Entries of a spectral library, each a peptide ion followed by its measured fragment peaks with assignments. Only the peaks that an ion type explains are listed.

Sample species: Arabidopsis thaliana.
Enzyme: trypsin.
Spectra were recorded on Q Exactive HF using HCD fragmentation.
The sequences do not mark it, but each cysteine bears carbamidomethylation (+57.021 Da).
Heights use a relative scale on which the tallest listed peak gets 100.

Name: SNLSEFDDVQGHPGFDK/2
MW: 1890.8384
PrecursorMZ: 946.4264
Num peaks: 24
120.081 7 immonium F
129.102 17 y1-H2O
130.086 5 y1-NH3
147.113 6 y1
155.081 5 int. PG
185.056 14 b2-NH3
201.125 6 int. LS
202.082 100 b2
217.081 4 int. SE
228.133 4 int. NL
262.139 6 y2
302.150 7 int. PGF
315.166 18 b3
384.188 5 b4-H2O
417.178 25 int. PGFD
466.231 7 y4
545.272 13 y5-H2O
563.282 80 y5
757.363 16 y7
868.389 5 y8-NH3
984.482 6 y9
1099.510 8 y10
1214.540 14 y11
1361.614 8 y12
Match probability: 99%

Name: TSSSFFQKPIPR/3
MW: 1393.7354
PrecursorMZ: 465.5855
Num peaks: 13
120.081 100 immonium F
161.092 33 a2
171.077 7 b2-H2O
175.119 47 y1
189.087 17 b2
255.145 17 y2-NH3
272.172 21 y2
443.270 7 y7(2+)
482.308 94 y4
603.839 7 y10(2+)
610.403 29 y5
738.461 28 y6
885.534 20 y7
Match probability: 99%

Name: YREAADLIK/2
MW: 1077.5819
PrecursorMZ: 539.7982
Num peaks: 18
129.102 18 y1-H2O
130.086 25 y1-NH3
136.076 5 immonium Y
147.113 29 y1
260.197 8 y2
303.145 5 b2-NH3
320.173 1 b2
353.662 4 b6(2+)
373.282 4 y3
520.256 1 b4
591.292 3 b5
688.304 1 b6-H2O
689.297 1 b6-NH3
706.315 100 b6
791.407 3 a7
819.399 48 b7
904.487 15 a8
932.485 11 b8
Match probability: 99%

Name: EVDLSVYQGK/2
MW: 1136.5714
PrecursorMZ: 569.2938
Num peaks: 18
129.102 44 y1-H2O
130.086 14 y1-NH3
136.076 42 immonium Y
147.113 14 y1
201.123 100 a2
204.135 26 y2
211.108 24 b2-H2O
229.119 17 b2
292.130 17 int. YQ
314.183 17 y3-H2O
315.167 14 y3-NH3
326.132 24 b3-H2O
332.194 20 y3
495.257 47 y4
594.328 21 y5
681.356 54 y6
794.445 13 y7
909.477 19 y8
Match probability: 99%

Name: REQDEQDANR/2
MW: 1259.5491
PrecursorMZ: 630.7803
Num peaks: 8
158.092 7 y1-NH3
175.119 60 y1
366.667 12 y6(2+)
458.203 26 y4-NH3
658.279 7 b5
714.315 12 y6-H2O
715.304 7 y6-NH3
732.327 100 y6
Match probability: 99%

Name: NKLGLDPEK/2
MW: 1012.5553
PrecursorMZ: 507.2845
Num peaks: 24
129.102 57 y1-H2O
130.086 15 y1-NH3
147.113 25 y1
198.124 10 b4-H2O(2+)
199.108 13 int. PE-CO
209.092 40 int. PE-H2O
225.135 8 b2-H2O
226.119 23 b2-NH3
227.102 23 int. PE
243.145 15 b2
258.145 12 y2-H2O
276.154 10 y2
286.142 2 int. GLD
338.220 8 b3-H2O
339.203 8 b3-NH3
355.197 6 y3-H2O
356.230 15 b3
373.208 100 y3
399.223 5 int. LGLD
488.235 7 y4
624.337 6 b6-NH3
641.362 6 b6
658.341 29 y6
771.424 32 y7
Match probability: 99%